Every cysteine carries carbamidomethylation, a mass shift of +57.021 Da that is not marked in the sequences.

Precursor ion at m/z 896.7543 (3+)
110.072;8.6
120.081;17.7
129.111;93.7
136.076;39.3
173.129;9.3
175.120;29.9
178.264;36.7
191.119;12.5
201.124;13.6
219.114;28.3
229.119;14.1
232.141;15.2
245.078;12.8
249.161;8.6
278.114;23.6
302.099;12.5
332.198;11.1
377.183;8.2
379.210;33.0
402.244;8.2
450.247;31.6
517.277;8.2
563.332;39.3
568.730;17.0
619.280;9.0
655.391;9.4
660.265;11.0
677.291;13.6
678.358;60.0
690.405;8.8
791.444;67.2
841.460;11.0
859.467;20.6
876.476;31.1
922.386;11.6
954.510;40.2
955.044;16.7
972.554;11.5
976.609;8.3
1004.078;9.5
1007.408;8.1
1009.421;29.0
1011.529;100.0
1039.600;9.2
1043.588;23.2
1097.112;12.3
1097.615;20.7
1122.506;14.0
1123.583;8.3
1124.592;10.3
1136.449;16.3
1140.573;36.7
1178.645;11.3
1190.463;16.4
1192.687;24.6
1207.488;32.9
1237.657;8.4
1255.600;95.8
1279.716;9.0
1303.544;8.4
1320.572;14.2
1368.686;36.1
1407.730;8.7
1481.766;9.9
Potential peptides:
1) YNVDNASDQEALLDEGYIDIAGFR [tentative]
2) YNVDNASDQEALLDEGYLDIAGFR [tentative]
These differ only by I and L, which have the same mass.
Interpreted peaks for the leading candidate: 120.081 [Imm-F], 136.076 [Imm-Y], 175.120 [y1], 201.124 [int. LD-CO], 229.119 [int. LD], 245.078 [int. DE], 278.114 [b2], 302.099 [int. DEG], 377.183 [b3], 379.210 [y3], 450.247 [y4], 563.332 [y5], 660.265 [b6-NH3], 677.291 [b6], 678.358 [y6], 791.444 [y7], 954.510 [y8], 1007.408 [b9], 1011.529 [y9], 1136.449 [b10], 1140.573 [y10], 1190.463 [b11-NH3], 1207.488 [b11], 1255.600 [y11], 1303.544 [b12-NH3], 1320.572 [b12], 1368.686 [y12], 1481.766 [y13]

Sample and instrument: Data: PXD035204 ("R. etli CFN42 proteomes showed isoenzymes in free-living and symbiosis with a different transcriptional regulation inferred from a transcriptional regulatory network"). In terms of species, the sample is from Rhizobium etli CFN 42. Sample conditions: strain: CFN42; material: free-living cells; setting: free-living culture; time: 6 h growth; medium: minimal medium with ammonium chloride and succinate. Protein cleavage by trypsin. MS/MS on LTQ, fragmentation by HCD.